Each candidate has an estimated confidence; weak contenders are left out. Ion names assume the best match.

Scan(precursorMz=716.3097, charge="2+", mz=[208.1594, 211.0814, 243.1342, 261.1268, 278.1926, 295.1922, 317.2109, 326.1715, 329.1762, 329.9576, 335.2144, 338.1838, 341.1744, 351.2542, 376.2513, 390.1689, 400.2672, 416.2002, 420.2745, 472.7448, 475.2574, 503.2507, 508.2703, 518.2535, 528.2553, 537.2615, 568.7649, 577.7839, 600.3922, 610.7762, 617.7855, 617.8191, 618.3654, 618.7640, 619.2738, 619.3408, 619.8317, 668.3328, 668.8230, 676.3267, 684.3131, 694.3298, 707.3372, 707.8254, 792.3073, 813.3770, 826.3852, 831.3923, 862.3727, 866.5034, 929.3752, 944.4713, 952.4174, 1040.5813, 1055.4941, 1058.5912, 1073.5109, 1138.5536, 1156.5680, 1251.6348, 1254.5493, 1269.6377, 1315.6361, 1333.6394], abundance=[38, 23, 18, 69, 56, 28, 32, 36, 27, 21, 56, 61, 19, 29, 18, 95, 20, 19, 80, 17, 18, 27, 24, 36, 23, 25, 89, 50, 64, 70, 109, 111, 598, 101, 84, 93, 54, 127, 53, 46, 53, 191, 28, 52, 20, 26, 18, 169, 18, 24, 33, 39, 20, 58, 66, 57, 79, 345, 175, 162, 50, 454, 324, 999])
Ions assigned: 208.1594: y_2; 261.1268: b_2; 295.1922: y_3; 326.1715: b_3-CH4SO; 390.1689: b_3; 416.2002: y_9-H3PO4++; 472.7448: y_10-H3PO4++; 475.2574: a_4; 503.2507: b_4; 508.2703: y_6-H3PO4; 537.2615: y_11-H3PO4++; 610.7762: y_12-H3PO4++; 684.3131: precursor-CH4SO++; 694.3298: y_8-H3PO4; 792.3073: y_8; 826.3852: b_7; 831.3923: y_9-H3PO4; 929.3752: y_9; 944.4713: y_10-H3PO4; 952.4174: b_9-H3PO4; 1073.5109: y_11-H3PO4
Call: LM(+15.99)ELHGEGS(+79.97)SSGK(+4.03)
ID confidence: 60%
Alternative assignments: LM(+15.99)ELHGEGSS(+79.97)SGK(+4.03) - 30%; LM(+15.99)ELHGEGSSS(+79.97)GK(+4.03) - 5%
From protein: Small ribosomal subunit protein eS1 (RPS3A, P61247) | Position in protein: 228-240

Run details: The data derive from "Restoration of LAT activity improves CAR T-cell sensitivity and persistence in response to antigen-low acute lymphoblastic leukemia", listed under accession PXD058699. In terms of species, the sample is from Homo sapiens. The sample was digested using trypsin. These spectra were measured on Q Exactive HF-X. Multiply charged fragments may be listed at their singly charged m/z, since the data were charge-deconvoluted.